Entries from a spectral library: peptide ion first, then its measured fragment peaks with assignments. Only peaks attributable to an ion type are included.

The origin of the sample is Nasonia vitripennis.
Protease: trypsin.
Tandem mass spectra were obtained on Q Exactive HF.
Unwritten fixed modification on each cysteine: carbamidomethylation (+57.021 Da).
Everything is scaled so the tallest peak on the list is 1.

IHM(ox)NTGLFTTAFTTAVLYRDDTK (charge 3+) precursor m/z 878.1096
1429.7202;0.37 "y12"
1282.6605;0.66 "y11"
1191.5839;0.41 "y21(2+)"
1186.5581;0.26 "b11-NH3"
1181.6166;0.62 "y10"
1159.5870;0.43 "y21-CH4SO(2+)"
1080.5646;0.39 "y9"
1031.5039;0.23 "b9"
1010.5178;0.34 "y18(2+)"
1009.5266;0.48 "y8"
930.4367;0.21 "b8"
910.4645;0.55 "y7"
797.3774;0.43 "y6"
783.3815;0.44 "b7"
670.2944;0.23 "b6"
557.7655;0.21 "b10-H2O(2+)"
334.1857;0.21 "b3-CH4SO"
251.1497;1.00 "b2"
248.1600;0.74 "y2"
223.1542;0.21 "a2"
Probability correct: 99%

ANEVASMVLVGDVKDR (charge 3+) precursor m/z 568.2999
1131.6056;0.09 "y10"
1000.5809;0.26 "y9"
901.5112;0.79 "y8"
788.4264;0.72 "y7"
694.8784;0.16 "y13(2+)"
689.3568;1.00 "y6"
672.3430;0.12 "y6-NH3"
645.3486;0.34 "y12(2+)"
632.3302;0.10 "y5"
609.8292;0.21 "y11(2+)"
566.3157;0.12 "y10(2+)"
517.3078;0.21 "y4"
500.7890;0.10 "y9(2+)"
451.2596;0.18 "y8(2+)"
397.1700;0.10 "b4-NH3"
394.7143;0.10 "y7(2+)"
389.1841;0.20 "int(VASM)"
318.1472;0.11 "int(SMV)"
315.1291;0.40 "b3"
298.1031;0.26 "b3-NH3"
290.1171;0.11 "int(ASM)"
272.1035;0.20 "int(ASM-H2O)"
244.0909;0.13 "int(NE)"
229.1177;0.09 "int(EV)"
219.0790;0.11 "int(SM)"
213.1596;0.12 "int(VL)"
201.1232;0.24 "int(EV-CO)"
186.0870;0.65 "b2"
185.1644;0.17 "int(VL-CO)"
175.1187;0.41 "y1"
169.0607;0.35 "b2-NH3"
158.0918;0.11 "a2"
Probability correct: 99%

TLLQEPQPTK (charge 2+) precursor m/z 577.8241
940.5085;0.38 "y8"
923.4863;0.03 "y8-NH3"
827.4264;0.22 "y7"
810.3992;0.19 "y7-NH3"
809.4160;0.05 "y7-H2O"
699.3652;0.16 "y6"
681.3542;0.14 "y6-H2O"
585.3288;0.04 "b5"
570.3239;0.38 "y5"
405.2097;0.04 "y7-H2O(2+)"
371.1906;0.06 "int(LQE)"
345.2123;0.34 "y3"
328.2231;0.05 "b3"
258.1094;0.05 "int(QE)"
242.1496;0.14 "int(LQ)"
226.1177;0.08 "int(PQ)"
215.1386;0.67 "b2"
187.1437;1.00 "a2"
147.1125;0.17 "y1"
130.0863;0.08 "y1-NH3"
129.1021;0.25 "y1-H2O"
102.0551;0.04 "E immonium"
101.0712;0.12 "Q immonium"
86.0968;0.54 "L/I immonium"
84.0811;0.17 "K-NH3 immonium"
84.0448;0.08 "E-H2O immonium"
Probability correct: 99%

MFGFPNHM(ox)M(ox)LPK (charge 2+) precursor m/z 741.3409
1238.5125;0.13 "b10"
1203.5593;0.08 "y10"
1174.5188;0.15 "b10-CH4SO"
1139.5602;0.13 "y10-CH4SO"
999.4724;0.40 "y8"
935.4751;0.52 "y8-CH4SO"
788.3726;0.08 "y6"
709.3385;0.28 "precursor-CH4SO(2+)"
675.8170;0.07 "y11(2+)"
643.8193;0.07 "y11-CH4SO(2+)"
500.2401;0.29 "y8(2+)"
468.2404;0.25 "y8-CH4SO(2+)"
357.2484;0.07 "y3"
336.1367;0.83 "b3"
279.1157;0.46 "b2"
251.1208;0.63 "a2"
244.1652;1.00 "y2"
226.1545;0.25 "y2-H2O"
147.1124;0.24 "y1"
130.0861;0.10 "y1-NH3"
129.1020;0.45 "y1-H2O"
120.0808;0.35 "F immonium"
110.0713;0.20 "H immonium"
104.0532;0.12 "M immonium"
Probability correct: 99%

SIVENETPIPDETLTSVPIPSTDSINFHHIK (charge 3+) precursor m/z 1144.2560
1892.9865;0.06 "y17"
1791.9344;0.08 "y16"
1704.9021;0.07 "y15"
1605.8364;1.00 "y14"
1588.8097;0.05 "y14-NH3"
1587.8246;0.04 "y14-H2O"
1509.7670;0.04 "y13+i"
1508.7732;0.04 "y13"
1395.6987;0.56 "y12"
1329.6925;0.21 "y24(2+)"
1224.6296;0.20 "y22(2+)"
1110.5691;0.05 "y9"
995.5436;0.11 "y8"
983.5044;0.09 "b9"
966.4810;0.04 "b9-NH3"
803.4207;0.15 "y14(2+)"
795.4261;0.07 "y6"
773.3658;0.09 "b7"
756.3441;0.08 "b7-NH3"
755.3618;0.06 "b7-H2O"
698.3533;0.45 "y12(2+)"
689.3530;0.04 "y12-H2O(2+)"
672.3190;0.11 "b6"
657.3083;0.09 "int(PDETLT)"
655.2978;0.06 "b6-NH3"
654.3073;0.06 "b6-H2O"
653.3119;0.04 "int(PIPDET)"
556.2598;0.06 "int(PDETL)"
534.3161;0.04 "y4"
526.2526;0.04 "b5-NH3"
443.1770;0.05 "int(PDET)"
429.2335;0.07 "b4"
397.2560;0.05 "y3"
345.1395;0.05 "int(NET)"
343.1625;0.05 "int(VEN)"
342.1294;0.05 "int(PDE)"
300.1916;0.12 "b3"
244.0922;0.07 "int(EN)"
Probability correct: 99%

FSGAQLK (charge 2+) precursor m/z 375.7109
603.3453;0.20 "y6"
585.3354;0.02 "y6-H2O"
516.3129;0.17 "y5"
459.2946;0.02 "y4"
388.2562;0.02 "y3"
344.1557;0.04 "int(SGAQ)"
260.1967;0.06 "y2"
257.1240;0.08 "int(GAQ)"
235.1075;0.06 "b2"
216.0979;0.02 "int(SGA)"
207.1125;0.20 "a2"
200.1032;0.02 "int(AQ)"
147.1126;0.03 "y1"
130.0862;0.01 "y1-NH3"
129.1021;0.03 "y1-H2O"
129.0656;0.01 "int(GA)"
120.0808;1.00 "F immonium"
101.0713;0.04 "Q immonium"
86.0969;0.02 "L/I immonium"
84.0812;0.01 "K-NH3 immonium"
Probability correct: 99%